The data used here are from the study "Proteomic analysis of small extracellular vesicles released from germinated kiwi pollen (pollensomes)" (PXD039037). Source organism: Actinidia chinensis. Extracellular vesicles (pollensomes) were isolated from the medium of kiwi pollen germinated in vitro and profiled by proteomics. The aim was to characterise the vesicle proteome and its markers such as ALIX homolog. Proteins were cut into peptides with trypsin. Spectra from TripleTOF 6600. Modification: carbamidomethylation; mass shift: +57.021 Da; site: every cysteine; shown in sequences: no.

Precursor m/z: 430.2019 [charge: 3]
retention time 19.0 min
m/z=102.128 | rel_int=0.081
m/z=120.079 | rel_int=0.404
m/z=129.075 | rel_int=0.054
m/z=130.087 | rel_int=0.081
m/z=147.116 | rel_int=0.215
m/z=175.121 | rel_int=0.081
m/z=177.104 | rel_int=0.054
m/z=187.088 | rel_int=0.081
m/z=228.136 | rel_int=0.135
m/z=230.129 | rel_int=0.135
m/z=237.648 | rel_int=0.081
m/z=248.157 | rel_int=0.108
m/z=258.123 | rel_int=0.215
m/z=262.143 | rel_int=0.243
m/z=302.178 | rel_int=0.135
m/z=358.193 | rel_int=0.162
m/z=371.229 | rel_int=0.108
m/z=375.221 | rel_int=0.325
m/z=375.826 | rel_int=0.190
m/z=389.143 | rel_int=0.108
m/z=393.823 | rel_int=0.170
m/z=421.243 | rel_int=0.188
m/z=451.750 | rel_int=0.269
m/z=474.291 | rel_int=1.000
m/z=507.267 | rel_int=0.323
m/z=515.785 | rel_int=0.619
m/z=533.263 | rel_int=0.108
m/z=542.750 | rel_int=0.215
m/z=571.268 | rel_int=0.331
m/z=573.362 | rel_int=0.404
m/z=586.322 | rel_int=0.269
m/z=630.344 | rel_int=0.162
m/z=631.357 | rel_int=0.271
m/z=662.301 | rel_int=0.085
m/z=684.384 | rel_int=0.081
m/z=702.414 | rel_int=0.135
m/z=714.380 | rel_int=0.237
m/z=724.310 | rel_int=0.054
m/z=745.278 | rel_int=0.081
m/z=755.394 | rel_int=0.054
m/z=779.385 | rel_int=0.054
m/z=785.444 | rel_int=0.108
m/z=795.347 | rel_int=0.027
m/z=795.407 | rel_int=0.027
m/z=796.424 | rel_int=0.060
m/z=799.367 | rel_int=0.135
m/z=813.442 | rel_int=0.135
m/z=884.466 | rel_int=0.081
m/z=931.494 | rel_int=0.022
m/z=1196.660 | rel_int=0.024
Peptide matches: {"FGDAVHEDVGSR": "99%"}
Chemical formula: C54H81N17O20
Calculated monoisotopic mass: 1287.5844 Da
Explained intensity: 17%
Order not fixed by the main ion series: D3-V5, D8-S11
Fragment ions:
Imm-F: 120.079
y11^2+: 571.268
y10^2+: 542.750
y7: 799.367
y5: 533.263
y6: 662.301
y1: 175.121
b2-18: 187.088
a2: 177.104